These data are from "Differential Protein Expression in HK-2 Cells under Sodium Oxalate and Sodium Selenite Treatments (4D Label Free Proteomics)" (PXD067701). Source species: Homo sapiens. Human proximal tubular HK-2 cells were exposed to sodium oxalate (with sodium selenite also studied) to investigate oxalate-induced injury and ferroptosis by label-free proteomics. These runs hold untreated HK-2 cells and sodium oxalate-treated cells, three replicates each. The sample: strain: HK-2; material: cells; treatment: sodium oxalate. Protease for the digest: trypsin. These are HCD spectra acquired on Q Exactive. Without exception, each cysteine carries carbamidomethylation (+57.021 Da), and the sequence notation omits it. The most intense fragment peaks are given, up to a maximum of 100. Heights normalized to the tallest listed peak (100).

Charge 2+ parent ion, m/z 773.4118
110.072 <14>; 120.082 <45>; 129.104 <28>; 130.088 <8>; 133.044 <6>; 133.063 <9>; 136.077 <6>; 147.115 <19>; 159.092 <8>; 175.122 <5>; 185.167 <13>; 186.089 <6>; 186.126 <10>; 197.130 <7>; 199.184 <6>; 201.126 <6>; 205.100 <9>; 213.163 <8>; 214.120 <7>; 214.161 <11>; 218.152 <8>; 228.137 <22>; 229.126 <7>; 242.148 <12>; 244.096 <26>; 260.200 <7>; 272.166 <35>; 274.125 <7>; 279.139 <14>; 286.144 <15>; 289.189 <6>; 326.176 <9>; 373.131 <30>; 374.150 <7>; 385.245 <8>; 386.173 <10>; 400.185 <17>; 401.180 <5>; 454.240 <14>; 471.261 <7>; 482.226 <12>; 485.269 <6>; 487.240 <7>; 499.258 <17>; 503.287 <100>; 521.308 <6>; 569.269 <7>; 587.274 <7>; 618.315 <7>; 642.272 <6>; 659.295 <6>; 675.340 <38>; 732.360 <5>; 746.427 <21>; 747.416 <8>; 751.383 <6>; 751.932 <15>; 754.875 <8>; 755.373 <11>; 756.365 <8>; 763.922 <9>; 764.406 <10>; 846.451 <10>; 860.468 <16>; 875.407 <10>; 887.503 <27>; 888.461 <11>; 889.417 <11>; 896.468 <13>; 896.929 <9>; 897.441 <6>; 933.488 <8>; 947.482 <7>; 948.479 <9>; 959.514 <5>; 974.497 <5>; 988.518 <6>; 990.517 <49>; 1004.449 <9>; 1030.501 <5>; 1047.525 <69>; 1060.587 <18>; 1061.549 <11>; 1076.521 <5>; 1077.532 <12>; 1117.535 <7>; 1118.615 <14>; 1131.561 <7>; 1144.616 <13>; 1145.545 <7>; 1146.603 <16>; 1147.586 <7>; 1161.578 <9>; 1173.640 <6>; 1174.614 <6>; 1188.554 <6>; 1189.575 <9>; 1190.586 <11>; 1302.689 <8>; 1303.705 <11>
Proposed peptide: DQEITVNPQFVQK, secure, 99%
Modifications: none | Elemental formula: C68H108N18O23 | Theoretical neutral mass: 1544.7835 Da | Precursor mass error: +16.5 ppm | Intensity explained: 21% | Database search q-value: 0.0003 | Protein's organism: Homo sapiens | Cleavage: one end was not made by the enzyme
Annotation:
120.082,imm. F
129.104,y1-H2O
130.088,y1-NH3
147.115,y1
244.096,b2
373.131,b3
521.308,y4
569.269,b5-H2O
587.274,b5
746.427,y6
764.406,parent-H2O++
860.468,y7
897.441,b8
959.514,y8
1060.587,y9
1173.640,y10
1302.689,y11